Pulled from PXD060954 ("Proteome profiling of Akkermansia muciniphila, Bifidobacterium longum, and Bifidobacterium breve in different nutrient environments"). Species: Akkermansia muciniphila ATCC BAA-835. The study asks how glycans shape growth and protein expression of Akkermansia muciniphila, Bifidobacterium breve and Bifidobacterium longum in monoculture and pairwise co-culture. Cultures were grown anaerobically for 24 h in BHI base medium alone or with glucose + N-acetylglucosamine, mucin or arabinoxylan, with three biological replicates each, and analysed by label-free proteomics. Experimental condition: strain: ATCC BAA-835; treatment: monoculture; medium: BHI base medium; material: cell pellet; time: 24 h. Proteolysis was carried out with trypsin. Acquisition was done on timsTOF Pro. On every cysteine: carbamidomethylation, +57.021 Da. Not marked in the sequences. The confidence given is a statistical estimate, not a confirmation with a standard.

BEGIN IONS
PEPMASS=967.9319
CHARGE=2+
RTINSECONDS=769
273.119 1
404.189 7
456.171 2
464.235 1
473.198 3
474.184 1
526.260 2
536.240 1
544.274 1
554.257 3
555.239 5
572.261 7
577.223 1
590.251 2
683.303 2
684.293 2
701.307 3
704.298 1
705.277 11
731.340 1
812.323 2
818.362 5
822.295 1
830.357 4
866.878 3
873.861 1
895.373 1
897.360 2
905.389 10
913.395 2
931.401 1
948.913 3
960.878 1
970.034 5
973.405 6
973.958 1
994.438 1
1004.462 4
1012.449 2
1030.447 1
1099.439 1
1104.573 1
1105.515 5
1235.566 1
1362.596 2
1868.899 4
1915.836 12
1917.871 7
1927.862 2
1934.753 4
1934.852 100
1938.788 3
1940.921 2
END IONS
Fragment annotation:
404.19,y4
590.25,y6 +GE
705.28,y7 +D
818.36,y8 +I
905.39,y9 +S
1004.46,y10 +V
1105.52,y11 +T
473.20,b5
572.26,b6 +V
701.31,b7 +E
830.36,b8 +E
931.40,b9 +T
456.17,b5-17
554.26,b6-18
555.24,b6-17
683.30,b7-18
913.40,b9-18
1012.45,b10-18
544.27,a6
1934.85,precursor
273.12,int(TGN)
Possible identities:
1. EATGNVEETVSIDGEGN[+0.9840]GR, probable, 95%
Modifications: deamidation on N17 | Formula: C76H123N23O36 | Explained intensity: 70% | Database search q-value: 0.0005 | Protein match: Alpha amylase catalytic region (Amuc_1812, B2UN19) | Position in protein: 448-466 | Measured neutral mass: 1933.849 Da | Order not fixed by the main ion series: E1-N5, G14-E15, G16-R19